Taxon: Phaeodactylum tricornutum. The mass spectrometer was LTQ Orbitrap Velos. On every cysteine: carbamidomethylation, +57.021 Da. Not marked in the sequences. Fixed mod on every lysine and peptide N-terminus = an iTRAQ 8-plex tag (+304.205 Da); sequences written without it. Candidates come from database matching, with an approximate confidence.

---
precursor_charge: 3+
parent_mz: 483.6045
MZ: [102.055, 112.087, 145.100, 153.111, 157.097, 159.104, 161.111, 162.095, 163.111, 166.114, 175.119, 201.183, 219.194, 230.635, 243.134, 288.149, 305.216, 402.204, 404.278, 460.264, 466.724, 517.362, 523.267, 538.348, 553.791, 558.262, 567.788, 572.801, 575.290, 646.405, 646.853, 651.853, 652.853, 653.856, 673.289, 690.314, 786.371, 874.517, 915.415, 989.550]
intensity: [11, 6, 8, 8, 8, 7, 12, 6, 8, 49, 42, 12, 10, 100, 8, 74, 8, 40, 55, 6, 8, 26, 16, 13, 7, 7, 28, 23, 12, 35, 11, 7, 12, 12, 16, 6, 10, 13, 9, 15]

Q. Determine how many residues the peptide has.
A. 9 residues long.

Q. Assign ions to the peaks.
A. 175.119: y1 +R, 166.114: y2^2 +R, 460.264: y3 +E, 230.635: y3^2, 575.290: y4 +D, 288.149: y4^2, 690.314: y5 +D, 402.204: y6^2 +I, 466.724: y7^2 +E, 523.267: y8^2 +I, 404.278: b1 +V, 517.362: b2 +I, 646.405: b3 +E, 874.517: b5 +ID, 989.550: b6 +D, 558.262: y4-17, 673.289: y5-17, 786.371: y6-17, 915.415: y7-17, 243.134: internal IE, 102.055: E immonium, 112.087: R-17 immonium, 305.216: cleaved tag

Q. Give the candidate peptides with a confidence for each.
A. VIEIDDERR
Reliability: near certain, 99%